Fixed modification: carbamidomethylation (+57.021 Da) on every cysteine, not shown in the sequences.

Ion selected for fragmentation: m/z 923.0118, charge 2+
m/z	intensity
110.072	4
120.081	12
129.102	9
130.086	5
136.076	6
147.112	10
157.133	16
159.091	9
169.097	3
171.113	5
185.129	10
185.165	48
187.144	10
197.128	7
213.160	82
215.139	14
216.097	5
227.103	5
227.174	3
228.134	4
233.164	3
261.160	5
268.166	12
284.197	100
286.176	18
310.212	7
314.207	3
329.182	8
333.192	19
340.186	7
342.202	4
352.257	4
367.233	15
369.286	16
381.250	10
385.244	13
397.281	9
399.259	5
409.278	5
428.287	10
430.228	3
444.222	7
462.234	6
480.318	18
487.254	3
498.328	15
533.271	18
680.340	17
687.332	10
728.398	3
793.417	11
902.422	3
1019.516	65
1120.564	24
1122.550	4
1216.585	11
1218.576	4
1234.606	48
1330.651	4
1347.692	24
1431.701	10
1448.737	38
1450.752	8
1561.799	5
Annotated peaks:
147.112  y1
333.192  y2
462.234  y3
533.271  y4
680.340  y5
793.417  y6
1019.516  y8
1120.564  y9
1234.606  y10
1347.692  y11
1448.737  y12
213.160  b2
284.197  b3
397.281  b4
498.328  b5
129.102  y1-H2O
130.086  y1-NH3
444.222  y3-H2O
1431.701  y12-NH3
480.318  b5-H2O
185.165  a2
369.286  a4
157.133  internal-AI-CO
171.113  internal-VA
185.129  internal-AI
187.144  internal-IT-CO
197.128  internal-IT-H2O
215.139  internal-IT
216.097  internal-NT
227.103  internal-PE
228.134  internal-LN
233.164  internal-LF-CO
261.160  internal-LF
268.166  internal-AIT-H2O
286.176  internal-AIT
329.182  internal-TLN
340.186  internal-PEL
385.244  internal-VAIT
399.259  internal-AITL
430.228  internal-TLNT
487.254  internal-PELF
687.332  internal-PELFAE
120.081  immonium F
159.091  immonium W
Best hit: LVAITLNTPELFAEWK
Match confidence: very strong, 99%
Other candidates: nothing close
Mods: none
Elemental formula: C88H137N19O24
Precursor mass error: +0.4 ppm
Share of listed intensity explained: 87%
Cleavages seen: 13 of 15
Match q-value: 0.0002
Protein match: Aspartate aminotransferase (got1, Q7ZUW8)
Organism: Danio rerio
Neutral mass: 1844.009 Da

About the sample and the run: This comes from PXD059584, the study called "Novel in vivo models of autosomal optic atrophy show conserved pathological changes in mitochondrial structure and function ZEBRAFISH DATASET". The biological source of the sample is Danio rerio. The sample: material: larval heads. The enzyme used for digestion was trypsin. The mass spectrometer was Q Exactive. Fragments with a clear isotope pattern were recalculated as singly charged ions.